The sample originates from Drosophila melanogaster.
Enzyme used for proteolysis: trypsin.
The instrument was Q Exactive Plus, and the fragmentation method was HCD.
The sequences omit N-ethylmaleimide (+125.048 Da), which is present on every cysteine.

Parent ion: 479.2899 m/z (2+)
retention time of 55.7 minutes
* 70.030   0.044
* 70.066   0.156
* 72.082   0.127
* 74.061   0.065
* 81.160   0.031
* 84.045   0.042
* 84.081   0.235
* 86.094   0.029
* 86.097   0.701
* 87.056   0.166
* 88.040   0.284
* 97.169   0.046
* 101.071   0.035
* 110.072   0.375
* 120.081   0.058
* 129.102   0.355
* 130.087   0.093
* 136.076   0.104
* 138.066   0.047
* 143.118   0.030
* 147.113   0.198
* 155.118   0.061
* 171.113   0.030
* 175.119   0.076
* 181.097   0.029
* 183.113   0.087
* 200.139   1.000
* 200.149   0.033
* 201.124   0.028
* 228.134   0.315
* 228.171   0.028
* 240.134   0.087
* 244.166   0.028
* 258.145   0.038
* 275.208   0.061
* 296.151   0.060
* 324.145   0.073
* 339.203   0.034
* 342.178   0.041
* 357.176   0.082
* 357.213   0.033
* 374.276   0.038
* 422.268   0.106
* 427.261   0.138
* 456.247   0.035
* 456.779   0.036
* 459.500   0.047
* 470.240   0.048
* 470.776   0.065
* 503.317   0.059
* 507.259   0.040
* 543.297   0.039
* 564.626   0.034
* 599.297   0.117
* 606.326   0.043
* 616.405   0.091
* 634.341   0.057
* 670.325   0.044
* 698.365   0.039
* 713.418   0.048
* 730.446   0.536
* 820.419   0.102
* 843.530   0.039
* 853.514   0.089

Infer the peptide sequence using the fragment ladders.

The precursor m/z of 479.2899 at charge 2+ translates to a neutral mass of 956.565 Da.

Reading the y ions from the C-terminus, with water plus a proton (19.018) as the start:
y1 147.113: +128.095 = K
y2 275.208: +128.095 = K
y3 374.276: +99.068 = V
y4 503.317: +129.041 = E
y5 616.405: +113.088 = L/I
y6 730.446: +114.041 = N
y7 843.530: +113.084 = L/I
What remains between the final y ion and the whole peptide (MH+)? 114.04 = N

b series (read from the N-terminus; start 1.007, a proton):
b2 228.134: +227.127 = a gap, perhaps A + R, or L/I + N, or Q + V
b3 342.178: +114.044 = N

This spectrum was matched to NINIEVKK, which has a computed mass of 956.565 Da. The masses do not tell L from I, so that choice is not read from the ladders.

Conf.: very high
Explained peaks: 72.082 [imm V], 84.045 [imm E-18], 84.081 [imm K-17], 86.097 [imm L/I], 87.056 [a1], 129.102 [y1-18], 130.087 [y1-17], 147.113 [y1], 200.139 [a2], 228.134 [b2], 228.171 [internal VK], 275.208 [y2], 342.178 [b3], 357.176 [internal NIE], 357.213 [y6-17^2+], 374.276 [y3], 422.268 [y7^2+], 456.247 [internal NIEV], 470.776 [p-17^2+], 503.317 [y4], 616.405 [y5], 713.418 [y6-17], 730.446 [y6], 843.530 [y7]